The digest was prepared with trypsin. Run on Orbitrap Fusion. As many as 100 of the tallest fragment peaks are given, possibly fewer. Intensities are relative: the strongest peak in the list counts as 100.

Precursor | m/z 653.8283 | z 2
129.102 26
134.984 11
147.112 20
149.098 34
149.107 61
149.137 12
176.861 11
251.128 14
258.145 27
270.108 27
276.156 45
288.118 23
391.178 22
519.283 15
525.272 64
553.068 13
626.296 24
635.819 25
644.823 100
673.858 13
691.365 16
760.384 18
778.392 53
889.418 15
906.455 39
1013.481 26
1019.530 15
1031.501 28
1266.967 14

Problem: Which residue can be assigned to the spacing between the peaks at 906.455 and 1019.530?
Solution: It works out to 113.075, which fits leucine or isoleucine (L/I) (residue mass 113.084).

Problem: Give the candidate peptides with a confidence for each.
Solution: EGTLQSTAKDEK
Confidence: 0.99

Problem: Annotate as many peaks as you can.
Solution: 129.102 (y1-H2O), 147.112 (y1), 258.145 (y2-H2O), 270.108 (b3-H2O), 276.156 (y2), 288.118 (b3), 391.178 (y3), 519.283 (y4), 644.823 (precursor-H2O²⁺), 691.365 (y6), 760.384 (y7-H2O), 778.392 (y7), 889.418 (y8-NH3), 906.455 (y8), 1013.481 (b10-H2O), 1019.530 (y9), 1031.501 (b10)

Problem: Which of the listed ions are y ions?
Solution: y1, y2, y3, y4, y6, y7, y8 and y9.

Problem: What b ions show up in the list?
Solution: b3 and b10.

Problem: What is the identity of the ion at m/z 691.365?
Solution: That peak, m/z 691.365, is y6: the last 6 residues (TAKDEK), charge 1+.